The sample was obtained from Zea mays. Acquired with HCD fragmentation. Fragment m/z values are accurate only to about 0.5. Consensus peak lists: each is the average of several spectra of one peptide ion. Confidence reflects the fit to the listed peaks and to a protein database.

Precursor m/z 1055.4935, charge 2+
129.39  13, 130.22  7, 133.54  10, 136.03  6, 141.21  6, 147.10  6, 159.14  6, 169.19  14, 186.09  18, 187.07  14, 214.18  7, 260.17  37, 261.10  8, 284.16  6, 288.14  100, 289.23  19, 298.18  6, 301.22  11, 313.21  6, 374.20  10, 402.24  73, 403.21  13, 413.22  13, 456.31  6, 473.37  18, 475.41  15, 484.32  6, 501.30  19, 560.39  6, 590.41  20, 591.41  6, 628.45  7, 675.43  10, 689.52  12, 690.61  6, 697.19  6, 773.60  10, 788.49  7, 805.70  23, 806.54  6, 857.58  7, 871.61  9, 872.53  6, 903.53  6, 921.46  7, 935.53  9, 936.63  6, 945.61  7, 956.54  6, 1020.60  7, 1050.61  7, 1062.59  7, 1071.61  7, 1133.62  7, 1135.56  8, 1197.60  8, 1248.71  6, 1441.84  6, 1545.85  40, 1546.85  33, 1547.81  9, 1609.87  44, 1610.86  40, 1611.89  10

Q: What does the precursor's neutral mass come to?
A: Applying (m/z − 1.00728) × 2 yields 2108.972 Da.

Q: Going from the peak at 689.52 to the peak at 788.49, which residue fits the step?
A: With a residue mass of 99.07, valine (V) matches the gap of 98.97.

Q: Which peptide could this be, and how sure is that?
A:
  TWNVPAEDFDM(ox)VVDTNIK, 0.99

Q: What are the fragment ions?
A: 288.14 = b2; 402.24 = b3; 1609.87 = y14; 1610.86 = y14 M+1; 260.17 = y2 or a2; 805.70 = y14++; 590.41 = y5; 501.30 = b4; 473.37 = a4; 475.41 = y4; 403.21 = b3 M+1; 689.52 = y6; 374.20 = y3 or a3; 935.53 = y8; 1197.60 = y10; 788.49 = y7; 1050.61 = y9; 591.41 = y5 M+1; 147.10 = y1; 690.61 = y6 M+1; 159.14 = immonium W; 936.63 = y8 M+1; 1441.84 = y12; 484.32 = b4-NH3

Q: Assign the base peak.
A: Peak at m/z 288.14, assigned b2: the first 2 residues (TW), charge 1+.

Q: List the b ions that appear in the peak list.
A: b2, b3 and b4.

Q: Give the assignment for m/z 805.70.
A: That's y14++ at m/z 805.70, in other words the last 14 residues (PAEDFDMVVDTNIK), charge 2+.

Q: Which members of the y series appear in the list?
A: y1, y4, y5, y6, y7, y8, y9, y10, y12 and y14.